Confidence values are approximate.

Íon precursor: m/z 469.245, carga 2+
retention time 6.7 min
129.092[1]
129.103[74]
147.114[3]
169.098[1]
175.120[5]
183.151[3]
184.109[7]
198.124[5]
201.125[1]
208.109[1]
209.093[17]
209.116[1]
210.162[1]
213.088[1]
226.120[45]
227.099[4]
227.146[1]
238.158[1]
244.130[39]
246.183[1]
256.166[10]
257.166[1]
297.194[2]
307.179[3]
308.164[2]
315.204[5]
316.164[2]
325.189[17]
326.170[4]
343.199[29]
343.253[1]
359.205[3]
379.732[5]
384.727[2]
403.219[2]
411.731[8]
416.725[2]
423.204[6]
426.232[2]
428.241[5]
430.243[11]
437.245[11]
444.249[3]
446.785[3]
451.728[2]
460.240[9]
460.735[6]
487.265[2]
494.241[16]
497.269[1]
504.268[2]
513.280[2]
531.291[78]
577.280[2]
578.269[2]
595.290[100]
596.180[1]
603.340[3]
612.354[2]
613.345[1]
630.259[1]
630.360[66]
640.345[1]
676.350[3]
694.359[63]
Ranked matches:
- DKVTATM(ox)R | very high
PTMs: oxidation on M7
Chemical formula: C37H68N12O14S
Calculated mass: 936.4699 Da
Cleavages seen: 6 of 7
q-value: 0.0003
Order not shown by the fragments: T6-M7
Assigned peaks:
- 595.290: y5+
- 531.291: y5-CH4SO+
- 630.360: y6-CH4SO+
- 694.359: y6+
- 226.120: b2-H2O+
- 244.130: b2+
- 343.199: b3+
- 325.189: b3-H2O+
- 494.241: y4+
- 430.243: y4-CH4SO+
- 437.245: p-CH4SO++
- 460.240: p-H2O++
- 411.731: y7++
- 423.204: y3+
- 460.735: p-NH3++
- 315.204: a3+
- 175.120: y1+
- 379.732: y7-CH4SO++
- 326.170: b3-NH3+
- 676.350: y6-H2O+
- 359.205: y3-CH4SO+
- 444.249: b4+
- 577.280: y5-H2O+
- 403.219: y7-NH3++
- 426.232: b4-H2O+
- 578.269: y5-NH3+
- 201.125: int VT
- 497.269: b5-H2O+

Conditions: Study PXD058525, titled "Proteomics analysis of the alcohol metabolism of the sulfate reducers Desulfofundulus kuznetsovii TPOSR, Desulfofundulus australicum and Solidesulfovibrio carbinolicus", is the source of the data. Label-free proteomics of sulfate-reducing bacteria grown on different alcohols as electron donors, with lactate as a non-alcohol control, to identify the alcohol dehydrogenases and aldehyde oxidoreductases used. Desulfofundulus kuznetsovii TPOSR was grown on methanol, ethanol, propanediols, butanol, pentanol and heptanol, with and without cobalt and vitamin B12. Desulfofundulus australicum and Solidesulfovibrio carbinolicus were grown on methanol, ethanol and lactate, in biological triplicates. Experimental condition: material: cells; genotype: wild type; treatment: electron donor: methanol; dose: 20 mM; medium: sulfate basal medium with cobalt and vitamin B12; time: mid-exponential phase. Protein cleavage by trypsin. The mass spectrometer used was Orbitrap Exploris 480, with HCD as the fragmentation method.